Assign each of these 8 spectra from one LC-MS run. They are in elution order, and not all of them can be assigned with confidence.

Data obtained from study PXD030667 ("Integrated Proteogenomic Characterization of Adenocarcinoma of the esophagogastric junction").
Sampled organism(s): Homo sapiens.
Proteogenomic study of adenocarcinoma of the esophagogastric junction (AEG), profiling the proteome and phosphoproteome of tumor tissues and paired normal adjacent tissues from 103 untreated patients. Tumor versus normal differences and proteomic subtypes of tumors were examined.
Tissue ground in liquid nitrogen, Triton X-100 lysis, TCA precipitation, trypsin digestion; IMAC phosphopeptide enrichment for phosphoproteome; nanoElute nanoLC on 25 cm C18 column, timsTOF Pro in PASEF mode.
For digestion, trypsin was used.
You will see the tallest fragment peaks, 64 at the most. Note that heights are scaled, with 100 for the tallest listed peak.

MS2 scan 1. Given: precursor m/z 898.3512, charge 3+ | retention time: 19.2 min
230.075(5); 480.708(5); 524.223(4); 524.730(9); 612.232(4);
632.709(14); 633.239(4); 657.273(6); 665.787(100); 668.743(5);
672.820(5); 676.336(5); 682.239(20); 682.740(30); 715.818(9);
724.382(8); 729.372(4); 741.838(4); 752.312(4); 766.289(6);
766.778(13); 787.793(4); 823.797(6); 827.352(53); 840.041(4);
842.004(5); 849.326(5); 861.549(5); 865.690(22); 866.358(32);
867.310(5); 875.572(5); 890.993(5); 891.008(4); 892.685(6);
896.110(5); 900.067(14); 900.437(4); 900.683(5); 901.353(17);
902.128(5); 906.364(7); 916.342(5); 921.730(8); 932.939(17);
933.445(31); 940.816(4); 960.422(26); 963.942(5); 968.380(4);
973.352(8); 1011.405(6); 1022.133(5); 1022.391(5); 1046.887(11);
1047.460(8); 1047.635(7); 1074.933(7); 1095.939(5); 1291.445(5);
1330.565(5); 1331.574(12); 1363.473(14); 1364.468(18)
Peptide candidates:
1) GGGDEES(ph)GEHTQVPADSPDSQEEQK [60%]
2) GGGDEESGEHT(ph)QVPADSPDSQEEQK [25%]
Same sequence; the site is what is uncertain.
Fragment assignments, taking the likeliest candidate: 230.075: GGD internal | 632.709: b12²⁺ | 657.273: y12-NH3²⁺ | 665.787: y12²⁺ | 682.239: b13²⁺ | 682.740: b13²⁺+i | 766.289: b15²⁺ | 823.797: b16²⁺ | 865.690: p-H3PO4³⁺ | 867.310: b17²⁺ | 960.422: y8 | 973.352: b19²⁺ | 1047.460: y9 | 1074.933: y19²⁺ | 1330.565: y12 | 1363.473: b13 | 1364.468: b13+i

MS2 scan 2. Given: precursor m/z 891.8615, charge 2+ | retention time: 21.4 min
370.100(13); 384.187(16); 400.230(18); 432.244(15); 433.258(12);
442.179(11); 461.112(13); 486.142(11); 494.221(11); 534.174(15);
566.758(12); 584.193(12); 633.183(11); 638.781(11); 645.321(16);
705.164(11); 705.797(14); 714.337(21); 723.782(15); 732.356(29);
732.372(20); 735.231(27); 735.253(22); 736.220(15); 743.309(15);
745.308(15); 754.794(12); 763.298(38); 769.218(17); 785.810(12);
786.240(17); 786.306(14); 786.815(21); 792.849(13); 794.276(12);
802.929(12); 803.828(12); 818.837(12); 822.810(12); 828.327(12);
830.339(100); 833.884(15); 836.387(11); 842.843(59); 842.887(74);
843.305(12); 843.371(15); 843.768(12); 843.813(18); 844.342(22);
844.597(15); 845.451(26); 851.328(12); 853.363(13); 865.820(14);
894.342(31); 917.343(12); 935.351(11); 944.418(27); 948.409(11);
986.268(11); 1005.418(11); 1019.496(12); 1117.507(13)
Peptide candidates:
1) EQM(ox)M(ox)NSSISSGS(ph)GSLR [40%]
2) EQM(ox)M(ox)NSSISSGSGS(ph)LR [35%]
3) EQM(ox)M(ox)NSSISS(ph)GSGSLR [10%]
Same sequence; the site is what is uncertain.
Fragment assignments, taking the likeliest candidate: 534.174: b4-H2O | 645.321: y7-H3PO4 | 732.356: y8-H3PO4 | 735.253: b6-H2O | 736.220: b6-NH3 | 743.309: y7 | 754.794: y14-NH3²⁺ | 763.298: y14²⁺ | 818.837: y15-NH3²⁺ | 830.339: y8 | 845.451: y9-H3PO4 | 935.351: b8-H2O | 1019.496: y11-H3PO4 | 1117.507: y11

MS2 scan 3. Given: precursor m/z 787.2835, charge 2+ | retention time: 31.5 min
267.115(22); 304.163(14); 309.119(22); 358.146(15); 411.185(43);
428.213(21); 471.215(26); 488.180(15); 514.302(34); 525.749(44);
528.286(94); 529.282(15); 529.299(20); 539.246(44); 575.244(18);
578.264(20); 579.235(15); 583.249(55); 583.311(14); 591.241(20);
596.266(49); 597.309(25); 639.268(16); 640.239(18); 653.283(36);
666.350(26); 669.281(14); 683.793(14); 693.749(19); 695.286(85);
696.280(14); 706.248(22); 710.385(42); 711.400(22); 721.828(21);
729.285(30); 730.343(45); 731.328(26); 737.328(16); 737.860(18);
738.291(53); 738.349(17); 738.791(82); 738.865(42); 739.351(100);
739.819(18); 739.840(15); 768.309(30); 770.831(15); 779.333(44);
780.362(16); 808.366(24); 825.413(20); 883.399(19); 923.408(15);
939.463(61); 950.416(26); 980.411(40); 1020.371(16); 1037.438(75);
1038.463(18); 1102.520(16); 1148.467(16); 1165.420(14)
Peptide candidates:
1) YMNS(ph)DTTS(ph)PELR [65%]
2) YMNSDT(ph)TS(ph)PELR [15%]
3) YMNSDTT(ph)S(ph)PELR [5%]
Same sequence; the site is what is uncertain.
Fragment assignments, taking the likeliest candidate: 267.115: a2 | 514.302: y4 | 583.311: y5-H3PO4 | 591.241: y10-H3PO4²⁺ | 640.239: y10²⁺ | 738.291: p-H3PO4²⁺ | 738.791: p-H3PO4²⁺+i | 883.399: y7 | 980.411: y8-H2O | 1165.420: y9

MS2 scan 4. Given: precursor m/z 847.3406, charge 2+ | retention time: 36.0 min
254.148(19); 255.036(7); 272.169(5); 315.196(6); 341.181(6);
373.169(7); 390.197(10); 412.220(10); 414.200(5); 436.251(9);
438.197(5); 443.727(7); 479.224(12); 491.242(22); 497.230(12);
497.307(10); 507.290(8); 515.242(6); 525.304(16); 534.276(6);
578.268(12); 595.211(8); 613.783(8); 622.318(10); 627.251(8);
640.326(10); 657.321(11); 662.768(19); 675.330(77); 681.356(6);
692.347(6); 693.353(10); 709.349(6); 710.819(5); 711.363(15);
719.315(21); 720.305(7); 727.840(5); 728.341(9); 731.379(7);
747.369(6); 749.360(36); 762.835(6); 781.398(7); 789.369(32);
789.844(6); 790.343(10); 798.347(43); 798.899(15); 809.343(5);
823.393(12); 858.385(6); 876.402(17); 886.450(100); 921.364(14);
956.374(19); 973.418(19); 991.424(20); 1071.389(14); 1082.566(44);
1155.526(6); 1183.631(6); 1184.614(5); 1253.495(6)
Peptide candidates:
1) ASLAS(ph)LDS(ph)NPSTNEK [99%]
Fragment assignments: 254.148: b3-H2O | 373.169: y3-NH3 | 390.197: y3 | 412.220: b5-H3PO4 | 491.242: y4 | 525.304: b6-H3PO4 | 578.268: y5 | 627.251: y11-H3PO4²⁺ | 640.326: b7-H3PO4 | 657.321: y6-H2O | 662.768: y12-H3PO4²⁺ | 675.330: y6 | 719.315: y13-H3PO4²⁺ | 720.305: b7-H2O | 762.835: y14-H3PO4²⁺ | 789.369: y7 | 798.347: p-H3PO4²⁺ | 858.385: y8-H3PO4 | 921.364: b9-H3PO4 | 956.374: y8 | 973.418: y9-H3PO4 | 1071.389: y9 | 1253.495: y11-H3PO4

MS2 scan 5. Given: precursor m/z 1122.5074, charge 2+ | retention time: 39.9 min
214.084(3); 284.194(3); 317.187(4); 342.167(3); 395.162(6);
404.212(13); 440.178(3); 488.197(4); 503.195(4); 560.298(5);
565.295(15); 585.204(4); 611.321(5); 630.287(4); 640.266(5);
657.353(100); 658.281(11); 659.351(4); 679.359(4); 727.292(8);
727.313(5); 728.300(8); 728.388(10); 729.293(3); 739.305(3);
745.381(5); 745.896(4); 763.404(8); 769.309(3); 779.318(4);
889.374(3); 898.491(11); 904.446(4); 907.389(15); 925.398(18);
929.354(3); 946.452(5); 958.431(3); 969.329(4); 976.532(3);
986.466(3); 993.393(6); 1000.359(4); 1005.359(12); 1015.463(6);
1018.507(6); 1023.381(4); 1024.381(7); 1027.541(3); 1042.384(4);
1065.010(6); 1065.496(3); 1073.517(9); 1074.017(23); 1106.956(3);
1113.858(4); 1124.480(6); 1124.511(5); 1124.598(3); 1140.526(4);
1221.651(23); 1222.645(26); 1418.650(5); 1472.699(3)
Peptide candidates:
1) SQGGGDGVS(ph)PTPPEGLAPGVEAGK [85%]
Fragment assignments: 404.212: y4 | 560.298: y6 | 565.295: PPEGLA internal | 611.321: y13²⁺ | 630.287: a8 | 640.266: b8-H2O | 657.353: y7 | 658.281: b8 | 727.292: b9-H3PO4 | 728.388: y8 | 898.491: y10 | 925.398: b11-H3PO4 | 986.466: y21²⁺ | 1005.359: b11-H2O | 1023.381: b11 | 1027.541: y11 | 1073.517: p-H3PO4²⁺ | 1124.598: y12 | 1221.651: y13 | 1222.645: y13+i | 1418.650: b16-H3PO4

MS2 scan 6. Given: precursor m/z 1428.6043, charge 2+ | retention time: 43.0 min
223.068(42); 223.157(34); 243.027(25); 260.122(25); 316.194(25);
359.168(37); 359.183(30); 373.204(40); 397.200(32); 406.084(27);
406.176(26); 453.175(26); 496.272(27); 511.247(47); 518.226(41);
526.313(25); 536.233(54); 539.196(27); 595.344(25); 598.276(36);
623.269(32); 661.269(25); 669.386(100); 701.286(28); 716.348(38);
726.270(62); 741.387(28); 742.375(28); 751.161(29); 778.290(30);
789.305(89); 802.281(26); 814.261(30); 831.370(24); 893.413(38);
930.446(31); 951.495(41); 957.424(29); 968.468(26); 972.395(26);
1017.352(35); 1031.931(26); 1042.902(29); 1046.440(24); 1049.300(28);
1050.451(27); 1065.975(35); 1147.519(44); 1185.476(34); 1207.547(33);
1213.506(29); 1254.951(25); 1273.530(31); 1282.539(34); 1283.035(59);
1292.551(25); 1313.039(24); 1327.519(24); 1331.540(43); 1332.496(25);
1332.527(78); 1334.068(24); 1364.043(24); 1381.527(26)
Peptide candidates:
1) TASISSSPSEGT(ph)PTVGSYGC(cam)T(ph)PQSLPK [10%]
2) TASISSSPSEGTPTVGS(ph)YGC(cam)T(ph)PQSLPK [10%]
3) TASISSS(ph)PSEGTPTVGSYGC(cam)T(ph)PQSLPK [5%]
4) TASISSSPSEGT(ph)PTVGS(ph)YGC(cam)TPQSLPK [5%]
Same sequence; the site is what is uncertain.
Fragment assignments, taking the likeliest candidate: 260.122: b3 | 373.204: b4 | 669.386: y6 | 1185.476: b12 | 1213.506: y10-NH3 | 1282.539: b13 | 1334.068: y25-NH3²⁺

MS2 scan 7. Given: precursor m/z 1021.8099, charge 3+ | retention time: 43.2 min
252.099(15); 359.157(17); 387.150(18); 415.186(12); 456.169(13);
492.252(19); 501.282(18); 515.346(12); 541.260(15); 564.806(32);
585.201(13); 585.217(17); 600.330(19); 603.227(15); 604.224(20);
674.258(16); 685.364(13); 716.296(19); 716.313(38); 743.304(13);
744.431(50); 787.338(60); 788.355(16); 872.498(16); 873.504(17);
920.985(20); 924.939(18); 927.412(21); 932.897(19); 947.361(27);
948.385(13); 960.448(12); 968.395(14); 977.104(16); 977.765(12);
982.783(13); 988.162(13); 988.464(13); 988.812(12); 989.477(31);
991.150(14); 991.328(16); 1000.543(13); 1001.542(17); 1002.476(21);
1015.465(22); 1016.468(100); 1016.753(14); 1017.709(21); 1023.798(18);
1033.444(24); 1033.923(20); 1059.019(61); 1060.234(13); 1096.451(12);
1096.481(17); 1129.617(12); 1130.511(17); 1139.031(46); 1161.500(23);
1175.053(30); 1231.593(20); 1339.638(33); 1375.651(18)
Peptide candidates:
1) ADEASELAC(cam)PT(ph)PKEDGLAQQQTQLNLR [90%]
Fragment assignments: 359.157: a4 | 387.150: b4 | 456.169: b5-H2O | 564.806: y9²⁺ | 585.217: b6-H2O | 600.330: y10²⁺ | 603.227: b6 | 685.364: y12²⁺ | 716.313: b7 | 744.431: y6 | 787.338: b8 | 872.498: y7 | 873.504: y7+i | 932.897: b17²⁺ | 947.361: b9 | 968.395: b18²⁺ | 1000.543: y8 | 1059.019: y18²⁺ | 1096.451: b20²⁺ | 1130.511: y19-NH3²⁺ | 1139.031: y19²⁺ | 1339.638: b25-H3PO4²⁺

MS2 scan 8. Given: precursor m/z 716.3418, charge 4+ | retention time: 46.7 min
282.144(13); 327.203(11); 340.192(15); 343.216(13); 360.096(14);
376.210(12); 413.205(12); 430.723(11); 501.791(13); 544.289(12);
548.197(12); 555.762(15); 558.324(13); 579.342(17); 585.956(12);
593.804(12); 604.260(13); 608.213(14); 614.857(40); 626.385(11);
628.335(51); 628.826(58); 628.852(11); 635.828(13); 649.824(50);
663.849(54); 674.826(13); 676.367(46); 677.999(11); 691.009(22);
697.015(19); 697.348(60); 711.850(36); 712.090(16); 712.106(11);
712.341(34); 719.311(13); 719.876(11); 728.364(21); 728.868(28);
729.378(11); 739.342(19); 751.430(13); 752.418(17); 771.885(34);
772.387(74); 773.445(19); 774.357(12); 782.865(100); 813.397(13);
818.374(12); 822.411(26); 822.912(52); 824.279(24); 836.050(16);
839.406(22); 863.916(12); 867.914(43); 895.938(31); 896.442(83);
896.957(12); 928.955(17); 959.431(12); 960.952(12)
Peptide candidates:
1) DLKHS(ph)LPSGLGLSETQITSHGFDNTK [85%]
Fragment assignments: 340.192: b3-NH3 | 544.289: b11-H3PO4²⁺ | 555.762: b10-H2O²⁺ | 649.824: b12²⁺ | 674.826: y12²⁺ | 676.367: b6-H3PO4 | 697.015: y20³⁺ | 711.850: p-H2O⁴⁺ | 712.090: p-NH3⁴⁺ | 712.106: p-H2O⁴⁺+i | 712.341: p-NH3⁴⁺+i | 739.342: y13²⁺ | 774.357: b6 | 782.865: y14²⁺ | 818.374: y7 | 836.050: y23³⁺ | 839.406: y15²⁺ | 863.916: b16-NH3²⁺ | 867.914: y16²⁺ | 928.955: b17²⁺